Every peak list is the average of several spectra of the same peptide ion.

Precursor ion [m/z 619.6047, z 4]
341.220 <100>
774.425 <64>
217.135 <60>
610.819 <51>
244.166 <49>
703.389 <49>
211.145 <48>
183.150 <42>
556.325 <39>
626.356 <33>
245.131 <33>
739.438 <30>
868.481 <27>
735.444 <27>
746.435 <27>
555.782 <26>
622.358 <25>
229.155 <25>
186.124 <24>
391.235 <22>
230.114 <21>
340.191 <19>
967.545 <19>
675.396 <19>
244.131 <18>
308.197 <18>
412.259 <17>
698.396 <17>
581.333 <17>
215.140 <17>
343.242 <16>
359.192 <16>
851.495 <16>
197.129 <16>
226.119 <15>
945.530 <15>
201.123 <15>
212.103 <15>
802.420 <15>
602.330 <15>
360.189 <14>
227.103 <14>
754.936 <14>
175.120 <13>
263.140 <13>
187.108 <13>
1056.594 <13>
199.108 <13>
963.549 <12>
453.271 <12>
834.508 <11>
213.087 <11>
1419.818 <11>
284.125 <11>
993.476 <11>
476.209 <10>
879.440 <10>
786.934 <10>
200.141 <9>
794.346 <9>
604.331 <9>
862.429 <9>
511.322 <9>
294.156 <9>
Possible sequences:
  SRAAVAFAPGKPLEIVEIDVAPPK (0.99)
Calculated monoisotopic mass: 2474.3897 Da
Share of listed intensity explained: 44%
Backbone bonds with an ion: 13 of 23
Species: Escherichia coli
Residues the ladder does not order: S1-A6, P9-K11, P12-E14, P23-K24
Fragment annotation: 341.220 y3; 774.425 b8; 244.166 y2; 703.389 b7; 556.325 b6; 626.356 y6; 739.438 y7; 868.481 y8; 746.435 b15-NH3++; 622.358 internal PGKPLE; 340.191 internal PLE; 967.545 y9; 675.396 a7; 412.259 y4; 698.396 b14++; 851.495 y16++; 226.119 internal APG; 754.936 b15++; 1056.594 b11; 453.271 internal PLEI; 1419.818 y13; 511.322 y5

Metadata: Sample species: Escherichia coli. The data were collected using HCD fragmentation.